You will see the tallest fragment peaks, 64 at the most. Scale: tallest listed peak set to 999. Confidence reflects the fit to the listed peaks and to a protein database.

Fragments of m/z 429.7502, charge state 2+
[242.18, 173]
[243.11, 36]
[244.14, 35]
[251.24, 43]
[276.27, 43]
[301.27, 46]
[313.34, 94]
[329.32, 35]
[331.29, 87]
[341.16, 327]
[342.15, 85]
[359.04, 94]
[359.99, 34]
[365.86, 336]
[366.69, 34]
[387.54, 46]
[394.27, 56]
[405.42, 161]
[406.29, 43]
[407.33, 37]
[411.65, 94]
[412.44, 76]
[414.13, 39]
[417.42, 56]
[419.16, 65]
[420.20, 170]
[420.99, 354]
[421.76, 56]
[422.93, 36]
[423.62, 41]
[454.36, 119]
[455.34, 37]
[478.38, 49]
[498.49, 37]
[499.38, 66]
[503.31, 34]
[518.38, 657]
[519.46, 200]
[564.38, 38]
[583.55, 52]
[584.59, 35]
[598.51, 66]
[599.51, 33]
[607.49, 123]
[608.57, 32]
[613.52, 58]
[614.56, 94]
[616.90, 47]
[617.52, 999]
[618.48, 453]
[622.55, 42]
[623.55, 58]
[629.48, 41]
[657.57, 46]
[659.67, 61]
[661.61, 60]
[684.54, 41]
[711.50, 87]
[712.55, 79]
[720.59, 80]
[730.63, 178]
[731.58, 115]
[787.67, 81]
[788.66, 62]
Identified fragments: 276.27 y2; 405.42 y3; 518.38 y4; 617.52 y5; 730.63 y6; 365.86 y6^2+; 787.67 y7; 242.18 b3; 341.16 b4; 454.36 b5; 583.55 b6; 313.34 a4; 420.99 precursor-18^2+; 406.29 y3 isotope; 455.34 b5 isotope; 519.46 y4 isotope; 618.48 y5 isotope
Rank 1: AGIVLEEK
How sure: firm
Competing matches: none close
PTMs: none
Calculated monoisotopic mass: 857.4858 Da
Precursor error: +0.0 ppm
Explained intensity: 61%
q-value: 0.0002
Neutral mass: 857.486 Da
Residues the ladder does not order: E7-K8

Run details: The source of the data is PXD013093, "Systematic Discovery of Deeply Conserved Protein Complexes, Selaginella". Source organism: Selaginella moellendorffii. Sample conditions: run type: fraction series; material: green tissue; extract: native protein extract, size exclusion chromatography; fraction: SEC fraction 03. Digested with trypsin. Which instrument? Orbitrap Fusion Lumos. Low-resolution MS/MS; allow 0.5 m/z on fragment masses.